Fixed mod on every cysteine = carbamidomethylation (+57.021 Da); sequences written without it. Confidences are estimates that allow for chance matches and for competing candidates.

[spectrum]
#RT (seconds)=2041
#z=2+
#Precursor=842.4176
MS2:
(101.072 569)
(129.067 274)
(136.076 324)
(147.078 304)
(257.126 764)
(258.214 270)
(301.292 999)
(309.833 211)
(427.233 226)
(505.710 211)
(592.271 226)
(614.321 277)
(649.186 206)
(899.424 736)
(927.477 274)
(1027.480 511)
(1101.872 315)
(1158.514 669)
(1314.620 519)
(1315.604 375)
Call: GAQLGVMQGPMGPMGPR
Certainty: high, 90%
Modifications: none | Precursor mass error: +9.0 ppm | Matched intensity: 52% | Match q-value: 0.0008 | From protein: Collagen alpha-1(II) chain (COL2A1, P02458) | Cleavage: one end was not made by the enzyme
Ion assignments: y9 899.42 | y10 1027.48 | y11 1158.51 | y13 1314.62 | b2 129.07 | b3 257.13 | b5 427.23 | a2 101.07

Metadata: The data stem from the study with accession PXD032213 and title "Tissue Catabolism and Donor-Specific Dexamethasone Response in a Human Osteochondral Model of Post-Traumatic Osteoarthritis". This sample is of Homo sapiens origin. Sample conditions: material: explant culture medium; clinical group: normal (Collins grade 0-1); treatment: no treatment; time: pooled medium days 3-21; medium: low-glucose phenol red-free DMEM. Protein digestion was performed with trypsin. Peptides were fragmented with HCD and the spectra were recorded on Q Exactive HF-X.